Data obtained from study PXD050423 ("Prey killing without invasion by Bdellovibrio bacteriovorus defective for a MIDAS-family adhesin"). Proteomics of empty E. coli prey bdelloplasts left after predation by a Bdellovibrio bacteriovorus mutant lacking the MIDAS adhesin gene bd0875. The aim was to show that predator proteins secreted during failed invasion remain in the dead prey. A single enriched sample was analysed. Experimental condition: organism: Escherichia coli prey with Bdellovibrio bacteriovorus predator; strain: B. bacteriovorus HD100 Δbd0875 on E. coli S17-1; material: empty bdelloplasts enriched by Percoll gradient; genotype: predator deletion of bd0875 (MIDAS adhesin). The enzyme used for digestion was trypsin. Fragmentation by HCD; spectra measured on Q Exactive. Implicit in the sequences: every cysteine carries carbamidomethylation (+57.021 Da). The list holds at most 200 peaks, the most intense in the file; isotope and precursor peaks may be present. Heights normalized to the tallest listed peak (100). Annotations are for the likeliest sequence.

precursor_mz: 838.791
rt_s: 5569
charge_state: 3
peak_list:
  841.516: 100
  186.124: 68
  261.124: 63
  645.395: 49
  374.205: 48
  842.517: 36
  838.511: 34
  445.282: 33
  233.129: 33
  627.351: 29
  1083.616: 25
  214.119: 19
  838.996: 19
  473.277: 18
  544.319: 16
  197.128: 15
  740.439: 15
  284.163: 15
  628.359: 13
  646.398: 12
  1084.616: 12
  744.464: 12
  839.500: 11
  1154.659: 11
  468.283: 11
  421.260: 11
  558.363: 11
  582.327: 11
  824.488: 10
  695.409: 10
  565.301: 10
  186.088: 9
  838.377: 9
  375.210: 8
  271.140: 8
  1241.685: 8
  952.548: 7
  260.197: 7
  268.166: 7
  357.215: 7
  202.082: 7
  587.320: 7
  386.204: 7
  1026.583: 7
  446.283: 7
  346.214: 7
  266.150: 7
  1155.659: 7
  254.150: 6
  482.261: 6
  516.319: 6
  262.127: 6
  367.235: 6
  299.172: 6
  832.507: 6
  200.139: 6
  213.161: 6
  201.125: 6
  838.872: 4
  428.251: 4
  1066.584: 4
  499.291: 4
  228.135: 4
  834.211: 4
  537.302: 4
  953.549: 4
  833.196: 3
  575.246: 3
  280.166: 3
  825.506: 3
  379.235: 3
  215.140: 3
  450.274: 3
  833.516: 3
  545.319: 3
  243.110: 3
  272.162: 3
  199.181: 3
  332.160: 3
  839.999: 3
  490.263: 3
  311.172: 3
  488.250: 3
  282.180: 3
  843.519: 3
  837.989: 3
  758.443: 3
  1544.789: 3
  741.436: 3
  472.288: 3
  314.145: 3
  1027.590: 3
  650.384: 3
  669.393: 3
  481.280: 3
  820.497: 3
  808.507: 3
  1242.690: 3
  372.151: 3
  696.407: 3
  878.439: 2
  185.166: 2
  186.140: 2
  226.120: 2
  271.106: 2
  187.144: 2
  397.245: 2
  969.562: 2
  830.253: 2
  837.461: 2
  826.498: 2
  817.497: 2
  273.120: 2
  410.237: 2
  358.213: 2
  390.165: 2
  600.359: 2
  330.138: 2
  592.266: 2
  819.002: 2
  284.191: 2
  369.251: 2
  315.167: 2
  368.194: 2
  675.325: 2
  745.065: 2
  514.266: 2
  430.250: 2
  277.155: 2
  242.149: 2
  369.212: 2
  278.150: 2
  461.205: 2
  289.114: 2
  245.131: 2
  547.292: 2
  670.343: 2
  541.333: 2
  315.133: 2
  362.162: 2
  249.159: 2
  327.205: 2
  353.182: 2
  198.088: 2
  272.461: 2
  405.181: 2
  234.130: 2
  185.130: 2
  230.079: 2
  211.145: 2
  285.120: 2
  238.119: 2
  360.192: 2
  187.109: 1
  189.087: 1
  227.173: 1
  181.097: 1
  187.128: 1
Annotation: internal-LA at 185.130, internal-IV-CO at 185.166, internal-GQ at 186.088, a2 at 186.124, internal-VS at 187.109, a2 13C at 187.128, internal-TI-CO at 187.144, internal-TS at 189.087, internal-VP at 197.128, internal-NL-CO at 200.139, internal-SL at 201.125, internal-SN at 202.082, internal-IV at 213.161, b2 at 214.119, internal-TI at 215.140, internal-QP at 226.120, internal-NL at 228.135, internal-PY-CO at 233.129, internal-PY-CO 13C at 234.130, internal-GGQ at 243.110, internal-YI-CO at 249.159, internal-VAT-H2O at 254.150, y2 at 260.197, internal-PY at 261.124, internal-PY 13C at 262.127, internal-PVS-H2O at 266.150, internal-SNS-H2O at 271.106, internal-VAT at 272.162, internal-NSA at 273.120, internal-YI at 277.155, internal-PVS at 284.163, internal-SNS at 289.114, internal-LAN at 299.172, b3 at 311.172, internal-AGGQ at 314.145, y3-NH3 at 357.215, internal-VPY at 360.192, internal-PYI at 374.205, internal-PYI 13C at 375.210, internal-SLAN at 386.204, internal-TSNS at 390.165, internal-PVSL at 397.245, y8^2+ at 421.260, y4-NH3 at 428.251, y4 at 445.282, y4 13C at 446.283, internal-PVSLA at 468.283, internal-VPYI at 473.277, y5-NH3 at 541.333, y5 at 558.363, internal-PVSLAN at 582.327, b5 at 587.320, y6 at 645.395, y6 13C at 646.398, y7 at 744.464, y8-NH3 at 824.488, y8 at 841.516, y8 13C at 842.517, y8 13C2 at 843.519, y9-NH3 at 952.548, y9-NH3 13C at 953.549, y9 at 969.562, y10 at 1026.583, y10 13C at 1027.590, y11-NH3 at 1066.584, y11 at 1083.616, y11 13C at 1084.616, y12 at 1154.659, y12 13C at 1155.659, y13 at 1241.685, y13 13C at 1242.690
Sequence: NVPYIVATITSNSAGGQPVSLANLK (almost certain)
Modified residues: none
Calculated monoisotopic mass: 2513.3490 Da
Neutral mass: 2513.351 Da
Termini: one end was not made by the enzyme
Stretches of unproven order: N1-V2, Y4-I5, V6-N12, A22-N23, L24-K25